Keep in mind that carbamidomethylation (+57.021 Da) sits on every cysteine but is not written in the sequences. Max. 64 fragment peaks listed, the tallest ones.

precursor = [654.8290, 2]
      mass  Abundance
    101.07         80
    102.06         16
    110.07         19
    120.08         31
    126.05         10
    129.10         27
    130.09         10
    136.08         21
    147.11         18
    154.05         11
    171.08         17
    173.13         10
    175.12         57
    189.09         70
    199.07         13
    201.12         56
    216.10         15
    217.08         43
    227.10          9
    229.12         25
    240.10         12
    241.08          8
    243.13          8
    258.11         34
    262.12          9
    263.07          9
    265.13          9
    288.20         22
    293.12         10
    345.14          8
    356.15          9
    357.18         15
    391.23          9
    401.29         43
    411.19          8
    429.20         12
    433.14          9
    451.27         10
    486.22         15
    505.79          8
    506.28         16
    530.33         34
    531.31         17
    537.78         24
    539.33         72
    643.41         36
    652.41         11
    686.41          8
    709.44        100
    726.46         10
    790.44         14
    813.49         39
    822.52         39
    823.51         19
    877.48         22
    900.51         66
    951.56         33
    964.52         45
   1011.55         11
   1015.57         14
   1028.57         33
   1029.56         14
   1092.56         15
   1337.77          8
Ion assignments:
imm. Q	101.07
imm. E	102.06
y1	175.12
a2	189.09
b2-H2O	199.07
b2	217.08
y2	288.20
b3	345.14
y3	401.29
y4	530.33
y9-H2O^2+	537.78
y5	643.41
y6	790.44
y7	877.48
y8-CH4SO	900.51
y8	964.52
y9-CH4SO	1028.57
y9	1092.56
Top hit: SEQSSM[Oxidation]LELLR (99%)
Modified residues: oxidation on M6
Molecular formula: C53H93N15O21S
Calculated mass: 1307.6391 Da
Share of listed intensity explained: 42%
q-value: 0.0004
Source protein: Vacuolar protein sorting-associated protein 53 homolog (VPS53, Q5VIR6)
Taxon: Homo sapiens

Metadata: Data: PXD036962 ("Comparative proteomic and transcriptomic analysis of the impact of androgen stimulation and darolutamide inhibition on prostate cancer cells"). The specimen is from Homo sapiens. The sample: strain: VCaP; material: prostate cancer cell line. Digestion protease: trypsin. MS2 spectra: HCD, acquired on Q Exactive Plus.